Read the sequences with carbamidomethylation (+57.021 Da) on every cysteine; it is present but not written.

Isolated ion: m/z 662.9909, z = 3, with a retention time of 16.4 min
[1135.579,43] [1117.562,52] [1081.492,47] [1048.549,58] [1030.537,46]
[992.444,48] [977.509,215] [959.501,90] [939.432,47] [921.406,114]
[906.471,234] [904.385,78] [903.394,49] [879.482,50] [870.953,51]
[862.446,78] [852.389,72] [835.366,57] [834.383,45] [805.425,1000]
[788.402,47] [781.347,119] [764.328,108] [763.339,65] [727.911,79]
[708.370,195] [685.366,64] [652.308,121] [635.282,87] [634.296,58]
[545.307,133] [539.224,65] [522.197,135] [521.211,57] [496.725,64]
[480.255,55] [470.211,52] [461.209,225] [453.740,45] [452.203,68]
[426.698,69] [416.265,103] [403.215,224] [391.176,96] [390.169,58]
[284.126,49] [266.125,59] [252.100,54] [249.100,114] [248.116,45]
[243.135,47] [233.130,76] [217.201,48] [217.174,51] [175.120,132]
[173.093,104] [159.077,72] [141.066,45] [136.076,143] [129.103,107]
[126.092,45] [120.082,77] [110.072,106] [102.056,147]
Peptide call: QHSGEIEASAATPYELQR [0.99]
Theoretical neutral mass: 1985.9443 Da | Precursor error: +3.3 ppm | Cleavages seen: 13 of 17 | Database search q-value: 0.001 | Precursor neutral mass: 1985.951 Da | Order not fixed by the main ion series: Q1-H2, S3-E5, L16-Q17
Matched peaks:
805.425  y6
906.471  y7
461.209  b9-H2O^2
403.215  y6^2
977.509  y8
708.370  y5
102.056  imm E
136.076  imm Y
522.197  b5-NH3
545.307  y4
175.120  y1
652.308  b6
781.347  b7
249.100  b2-NH3
921.406  b9-H2O
764.328  b7-NH3
110.072  imm H
173.093  int(AT)
416.265  y3
391.176  b7^2
959.501  y8-H2O
635.282  b6-NH3
159.077  int(AS)
852.389  b8
426.698  b8^2
763.339  b7-H2O
539.224  b5
496.725  b10-H2O^2
266.125  b2
390.169  int(PYE)
634.296  b6-H2O
1048.549  y9
521.211  b5-H2O
835.366  b8-NH3
480.255  y8-H2O^2
470.211  b9^2
1117.562  y10-H2O
992.444  b10-H2O
788.402  y6-NH3
243.135  int(EI)
1081.492  b11
1030.537  y9-H2O
453.740  y7^2
141.066  int(AS-H2O)
834.383  b8-H2O
248.116  b2-H2O
1135.579  y10

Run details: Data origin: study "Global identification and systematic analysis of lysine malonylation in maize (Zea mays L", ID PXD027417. The origin of the sample is Zea mays. Digestion protease: trypsin. The spectra come from Q Exactive Plus, and fragmentation was by HCD.